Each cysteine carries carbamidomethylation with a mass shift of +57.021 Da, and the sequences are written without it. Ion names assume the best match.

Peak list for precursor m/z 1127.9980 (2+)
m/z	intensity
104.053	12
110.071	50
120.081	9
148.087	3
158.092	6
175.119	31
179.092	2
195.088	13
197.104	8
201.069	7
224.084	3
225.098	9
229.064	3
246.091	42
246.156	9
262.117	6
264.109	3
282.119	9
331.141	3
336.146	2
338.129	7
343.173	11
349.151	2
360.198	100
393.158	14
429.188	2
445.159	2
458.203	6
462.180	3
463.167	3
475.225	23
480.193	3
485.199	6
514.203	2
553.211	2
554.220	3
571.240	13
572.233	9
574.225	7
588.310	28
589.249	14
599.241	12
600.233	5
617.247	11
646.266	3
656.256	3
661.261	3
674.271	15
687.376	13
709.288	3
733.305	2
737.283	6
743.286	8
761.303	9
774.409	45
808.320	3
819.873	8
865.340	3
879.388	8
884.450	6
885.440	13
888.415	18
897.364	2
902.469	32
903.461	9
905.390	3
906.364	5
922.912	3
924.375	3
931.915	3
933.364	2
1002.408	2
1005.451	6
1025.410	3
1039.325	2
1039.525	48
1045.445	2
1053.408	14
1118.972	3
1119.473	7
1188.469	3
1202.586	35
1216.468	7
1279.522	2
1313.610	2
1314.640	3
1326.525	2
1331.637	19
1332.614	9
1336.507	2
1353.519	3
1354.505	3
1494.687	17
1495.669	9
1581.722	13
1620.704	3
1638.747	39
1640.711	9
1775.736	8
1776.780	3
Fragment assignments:
imm(M) 104.053
imm(H) 110.071
imm(F) 120.081
y1-NH3 158.092
y1 175.119
int. HG 195.088
int. SH-CO 197.104
int. SH 225.098
b2-NH3 229.064
b2 246.091
y2 246.156
int. NF 262.117
int. SHG-H2O 264.109
int. SHG 282.119
int. NFS-H2O 331.141
y3-NH3 343.173
int. NFS 349.151
y3 360.198
b3 393.158
int. YHQ 429.188
y4-NH3 458.203
b4-H2O 462.180
b4-NH3 463.167
y4 475.225
b4 480.193
y5 588.310
b5-H2O 599.241
b5 617.247
b6-H2O 656.256
b6 674.271
y6 687.376
a7 733.305
b7-H2O 743.286
b7 761.303
y7 774.409
y14++ 819.873
y8-H2O 884.450
y8-NH3 885.440
y15++ 888.415
y8 902.469
b8-H2O 906.364
y16-H2O++ 922.912
b8 924.375
y16++ 931.915
y17++ 1005.451
a9 1025.410
y9 1039.525
b9 1053.408
prec-NH3++ 1119.473
a10 1188.469
y10 1202.586
b10 1216.468
y11-H2O 1313.610
y11 1331.637
b11-NH3 1336.507
b11 1353.519
y12 1494.687
y13 1581.722
y14 1638.747
Peptide: MNFSHGSYEYHQSVIDNAR
Probability: 99%
Alternatives: none
Modified residues: none
Molecular formula: C97H139N29O32S
Monoisotopic mass: 2253.9862 Da
Mass error: -2.1 ppm
Bonds covered: 17 of 18
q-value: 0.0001
Protein: Pyruvate kinase (ace-8, Q7RVA8)
Residues: 63-81
Order taken from the database: M1-N2

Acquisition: Derived from Neurospora crassa. Sample details: strain: FGSC 2489; genotype: wild type; medium: Vogel's salts, pre-grown on 2% sucrose; treatment: glucomannodextrins; dose: 2 mM; time: 2 minute. Protease for the digest: trypsin. Instrument = Q Exactive.